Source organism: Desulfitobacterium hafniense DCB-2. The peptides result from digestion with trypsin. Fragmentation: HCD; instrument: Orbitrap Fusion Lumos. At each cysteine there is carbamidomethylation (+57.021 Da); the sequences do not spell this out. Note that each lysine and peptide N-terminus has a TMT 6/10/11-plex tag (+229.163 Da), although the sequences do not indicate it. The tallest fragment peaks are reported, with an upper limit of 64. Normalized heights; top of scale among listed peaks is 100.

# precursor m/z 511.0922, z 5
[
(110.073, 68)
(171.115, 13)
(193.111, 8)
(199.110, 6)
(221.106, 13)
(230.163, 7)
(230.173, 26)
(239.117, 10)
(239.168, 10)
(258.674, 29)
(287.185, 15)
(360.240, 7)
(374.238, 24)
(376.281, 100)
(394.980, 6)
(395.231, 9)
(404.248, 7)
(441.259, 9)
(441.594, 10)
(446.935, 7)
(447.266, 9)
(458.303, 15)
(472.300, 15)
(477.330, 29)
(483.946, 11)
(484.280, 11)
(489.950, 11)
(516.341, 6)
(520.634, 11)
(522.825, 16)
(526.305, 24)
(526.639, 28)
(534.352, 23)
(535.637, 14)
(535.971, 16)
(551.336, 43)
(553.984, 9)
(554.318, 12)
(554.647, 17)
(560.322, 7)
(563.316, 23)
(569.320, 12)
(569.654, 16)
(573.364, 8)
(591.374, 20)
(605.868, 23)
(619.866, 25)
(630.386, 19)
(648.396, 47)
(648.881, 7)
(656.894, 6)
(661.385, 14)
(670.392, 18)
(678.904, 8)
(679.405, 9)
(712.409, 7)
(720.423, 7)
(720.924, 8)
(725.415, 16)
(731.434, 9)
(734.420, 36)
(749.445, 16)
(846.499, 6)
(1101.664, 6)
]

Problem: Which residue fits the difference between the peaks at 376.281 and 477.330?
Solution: The step is 101.049; threonine (T) has residue mass 101.048 and matches it.

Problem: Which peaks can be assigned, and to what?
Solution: 110.073 imm H; 171.115 int. TP-CO; 199.110 int. TP; 221.106 int. HT-H2O; 230.163 y2-H2O++; 230.173 whole tag; 239.117 int. HT; 239.168 y2++; 258.674 y3-H2O++; 287.185 y4-H2O++; 374.238 b2++; 376.281 y1; 447.266 b8+++; 472.300 b4++; 477.330 y2; 489.950 b9+++; 516.341 y3-H2O; 522.825 b5++; 534.352 y3; 535.637 b10+++; 535.971 b10+++ M+1; 551.336 b6++; 569.320 b11+++; 569.654 b11+++ M+1; 573.364 y4-H2O; 591.374 y4; 619.866 b7++; 630.386 y5-H2O; 648.396 y5; 661.385 b8-H2O++; 670.392 b8++; 725.415 b9-H2O++; 731.434 y6-H2O; 734.420 b9++; 749.445 y6; 846.499 y7; 1101.664 b6

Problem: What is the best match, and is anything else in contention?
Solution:
1. KCPVTGHTQHTPTGGGTK, 0.99